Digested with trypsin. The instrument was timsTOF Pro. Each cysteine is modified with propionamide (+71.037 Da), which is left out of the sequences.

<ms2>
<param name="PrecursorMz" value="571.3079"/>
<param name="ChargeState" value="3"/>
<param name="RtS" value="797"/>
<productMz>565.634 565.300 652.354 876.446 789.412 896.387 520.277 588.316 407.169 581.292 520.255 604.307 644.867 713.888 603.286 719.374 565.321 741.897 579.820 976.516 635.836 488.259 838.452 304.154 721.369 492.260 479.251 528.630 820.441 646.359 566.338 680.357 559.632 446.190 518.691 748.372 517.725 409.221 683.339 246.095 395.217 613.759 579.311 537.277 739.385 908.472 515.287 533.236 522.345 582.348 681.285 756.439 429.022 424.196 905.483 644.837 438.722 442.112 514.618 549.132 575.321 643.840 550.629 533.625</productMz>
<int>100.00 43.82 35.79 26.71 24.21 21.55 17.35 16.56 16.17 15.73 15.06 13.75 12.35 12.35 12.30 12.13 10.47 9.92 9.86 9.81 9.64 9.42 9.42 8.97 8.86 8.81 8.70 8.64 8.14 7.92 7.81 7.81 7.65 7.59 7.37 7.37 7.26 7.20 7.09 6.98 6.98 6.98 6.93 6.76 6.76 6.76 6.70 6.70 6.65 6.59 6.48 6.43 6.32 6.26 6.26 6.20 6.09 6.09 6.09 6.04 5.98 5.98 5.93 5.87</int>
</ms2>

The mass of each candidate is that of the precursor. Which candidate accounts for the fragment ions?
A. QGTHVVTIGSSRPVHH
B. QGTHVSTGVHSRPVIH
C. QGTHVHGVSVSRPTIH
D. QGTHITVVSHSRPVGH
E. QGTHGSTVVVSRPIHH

Answer: D
Matches among the b and y ions: 4 for A, 2 for B, 2 for C, 12 for D and 2 for E.

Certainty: 99%
Annotation: 395.22 y7^2, 407.17 b4-NH3, 409.22 y4, 424.20 b4, 438.72 y8^2, 479.25 y9-H2O^2, 488.26 y9^2, 520.26 b5-NH3, 537.28 b5, 565.30 precursor-H2O^3, 565.32 y5, 565.63 precursor-NH3^3, 579.31 y11-H2O^2, 588.32 y11^2, 643.84 b12-NH3^2, 644.87 y12^2, 652.35 y6, 719.37 b7-H2O, 741.90 b14-NH3^2, 789.41 y7, 876.45 y8, 905.48 b9-H2O